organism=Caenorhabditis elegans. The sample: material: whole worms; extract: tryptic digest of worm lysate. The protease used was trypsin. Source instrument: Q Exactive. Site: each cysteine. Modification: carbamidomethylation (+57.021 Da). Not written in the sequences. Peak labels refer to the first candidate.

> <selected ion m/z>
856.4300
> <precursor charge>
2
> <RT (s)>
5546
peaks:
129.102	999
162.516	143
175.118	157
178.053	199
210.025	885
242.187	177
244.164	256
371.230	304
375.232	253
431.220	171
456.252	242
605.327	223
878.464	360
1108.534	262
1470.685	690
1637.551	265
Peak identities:
- y1, 175.118
- y3, 375.232
- y8, 878.464
- y13, 1470.685
- b2, 242.187
- b3, 371.230
- b5, 605.327
- y8-NH3²⁺, 431.220
Match: LKEYANDAGFLDSIR 90%
Mods: none; Elemental formula: C76H118N20O25; Precursor mass error: -7.2 ppm; Bond coverage: 6 of 14; From protein: Alpha-1,4 glucan phosphorylase (pygl-1, Q9N5U1); Precursor neutral mass: 1710.845 Da; Residues whose order the peaks leave open: L1-K2, Y4-A5, N6-D7, A8-D12, S13-I14